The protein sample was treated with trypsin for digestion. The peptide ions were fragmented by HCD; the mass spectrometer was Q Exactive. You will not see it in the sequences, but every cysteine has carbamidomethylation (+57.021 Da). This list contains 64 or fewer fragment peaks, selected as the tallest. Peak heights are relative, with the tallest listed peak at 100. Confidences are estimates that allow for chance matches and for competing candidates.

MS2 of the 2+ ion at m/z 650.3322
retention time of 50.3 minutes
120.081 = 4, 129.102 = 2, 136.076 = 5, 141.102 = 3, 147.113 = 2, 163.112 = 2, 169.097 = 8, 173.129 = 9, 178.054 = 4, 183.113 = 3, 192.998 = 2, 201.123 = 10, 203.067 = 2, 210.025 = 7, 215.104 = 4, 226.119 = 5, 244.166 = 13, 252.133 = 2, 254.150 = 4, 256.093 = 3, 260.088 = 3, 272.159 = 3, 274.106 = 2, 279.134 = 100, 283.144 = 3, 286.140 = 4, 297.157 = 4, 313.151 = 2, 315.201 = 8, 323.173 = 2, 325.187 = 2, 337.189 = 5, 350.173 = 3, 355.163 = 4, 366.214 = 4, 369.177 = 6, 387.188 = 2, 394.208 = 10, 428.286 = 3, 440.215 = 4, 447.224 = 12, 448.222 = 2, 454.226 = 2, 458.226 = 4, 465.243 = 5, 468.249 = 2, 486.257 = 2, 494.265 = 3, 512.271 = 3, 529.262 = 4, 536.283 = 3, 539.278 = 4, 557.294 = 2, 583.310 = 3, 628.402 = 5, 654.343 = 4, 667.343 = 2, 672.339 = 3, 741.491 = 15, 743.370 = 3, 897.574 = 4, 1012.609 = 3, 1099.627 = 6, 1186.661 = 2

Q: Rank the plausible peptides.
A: VDASLAAGPAPAPY
Confidence: 0.99
Runners-up: none found

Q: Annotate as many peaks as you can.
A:
* 279.134 = y2
* 350.173 = y3
* 447.224 = y4
* 672.339 = y7
* 743.370 = y8
* 215.104 = b2
* 286.140 = b3
* 486.257 = b5
* 557.294 = b6
* 355.163 = b4-H2O
* 468.249 = b5-H2O
* 539.278 = b6-H2O
* 667.343 = b8-H2O
* 141.102 = int. PA-CO
* 169.097 = int. PA
* 173.129 = int. SL-CO
* 183.113 = int. SL-H2O
* 201.123 = int. SL
* 226.119 = int. AGP
* 254.150 = int. ASL-H2O
* 256.093 = int. DAS-H2O
* 272.159 = int. ASL
* 274.106 = int. DAS
* 297.157 = int. AAGP
* 323.173 = int. GPAP
* 337.189 = int. PAPA
* 387.188 = int. DASL
* 136.076 = Imm-Y

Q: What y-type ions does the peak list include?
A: y2, y3, y4, y7 and y8.

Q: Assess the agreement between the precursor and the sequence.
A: Calculation gives m/z 650.3326, hence an error of -0.6 ppm.

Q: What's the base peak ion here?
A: At m/z 279.134 the ion is y2, which denotes the last 2 residues (PY), charge 1+.

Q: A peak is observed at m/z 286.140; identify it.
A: m/z 286.140 is due to b3, that is, the first 3 residues (VDA), charge 1+.